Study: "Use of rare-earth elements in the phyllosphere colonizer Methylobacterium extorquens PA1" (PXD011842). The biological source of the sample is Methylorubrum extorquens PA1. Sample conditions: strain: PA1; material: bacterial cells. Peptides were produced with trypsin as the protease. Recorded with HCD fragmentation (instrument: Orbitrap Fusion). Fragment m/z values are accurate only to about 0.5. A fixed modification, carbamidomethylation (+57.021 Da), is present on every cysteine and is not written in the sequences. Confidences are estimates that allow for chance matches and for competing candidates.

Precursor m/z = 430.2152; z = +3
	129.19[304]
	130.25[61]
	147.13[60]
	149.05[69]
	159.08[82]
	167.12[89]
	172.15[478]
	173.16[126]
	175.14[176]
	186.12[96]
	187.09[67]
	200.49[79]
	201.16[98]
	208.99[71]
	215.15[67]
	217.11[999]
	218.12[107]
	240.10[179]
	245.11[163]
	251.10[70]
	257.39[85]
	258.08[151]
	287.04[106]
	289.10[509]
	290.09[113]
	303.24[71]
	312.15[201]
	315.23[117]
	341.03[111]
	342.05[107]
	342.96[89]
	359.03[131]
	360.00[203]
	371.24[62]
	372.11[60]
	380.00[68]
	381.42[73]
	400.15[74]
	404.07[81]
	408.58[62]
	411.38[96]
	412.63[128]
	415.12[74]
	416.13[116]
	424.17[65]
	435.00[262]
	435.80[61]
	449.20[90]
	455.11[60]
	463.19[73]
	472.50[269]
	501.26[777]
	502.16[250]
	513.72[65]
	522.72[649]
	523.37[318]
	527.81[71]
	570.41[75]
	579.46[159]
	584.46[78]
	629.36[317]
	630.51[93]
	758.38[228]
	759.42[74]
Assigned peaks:
y1: 175.14
y3: 289.10
y4: 404.07
y5: 501.26
y5^2: 251.10
y6: 629.36
y7: 758.38
y9^2: 472.50
y10^2: 522.72
y11^2: 579.46
b2: 245.11
y2-NH3: 215.15
a2: 217.11
y6^2 or y9^3: 315.23
y5+i: 502.16
y6+i: 630.51
y7+i: 759.42
Candidate: MITGQEKPDGGR, probability 0.99
Chemical formula: C52H89N17O19S
Theoretical neutral mass: 1287.6241 Da
Bond coverage: 9 of 11
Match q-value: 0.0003
Order not shown by the fragments: G4-Q5